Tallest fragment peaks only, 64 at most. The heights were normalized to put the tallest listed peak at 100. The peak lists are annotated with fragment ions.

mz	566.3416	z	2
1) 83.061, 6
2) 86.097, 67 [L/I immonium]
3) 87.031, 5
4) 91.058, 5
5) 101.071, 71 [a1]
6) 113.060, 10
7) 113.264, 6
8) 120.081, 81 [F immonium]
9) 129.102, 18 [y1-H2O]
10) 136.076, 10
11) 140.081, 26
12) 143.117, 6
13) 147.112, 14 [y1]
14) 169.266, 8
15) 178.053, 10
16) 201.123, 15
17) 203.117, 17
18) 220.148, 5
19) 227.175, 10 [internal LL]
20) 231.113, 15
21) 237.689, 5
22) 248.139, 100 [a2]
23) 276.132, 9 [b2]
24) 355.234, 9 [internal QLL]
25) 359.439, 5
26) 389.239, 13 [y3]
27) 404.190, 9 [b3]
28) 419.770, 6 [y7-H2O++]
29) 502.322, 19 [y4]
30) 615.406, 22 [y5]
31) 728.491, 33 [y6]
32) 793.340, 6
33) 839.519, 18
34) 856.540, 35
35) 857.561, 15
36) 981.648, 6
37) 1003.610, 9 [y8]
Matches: {"(+57.02)-AFQLLLLEK": 0.75}
Observed mass: 1130.669 Da

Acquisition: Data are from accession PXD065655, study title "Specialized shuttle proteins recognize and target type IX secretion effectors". organism=Flavobacterium johnsoniae. Recorded for this sample: strain: CJ1827 (streptomycin-resistant derivative of ATCC 17061); material: cell lysate; medium: Casitone Yeast Extract (CYE); extract: anti-GFP co-immunoprecipitation after DSSO cross-linking. Peptides were produced with trypsin as the protease. The peptides were measured on Q Exactive Plus. Processing: isotope clusters collapsed and converted to charge 1; other peaks left as measured.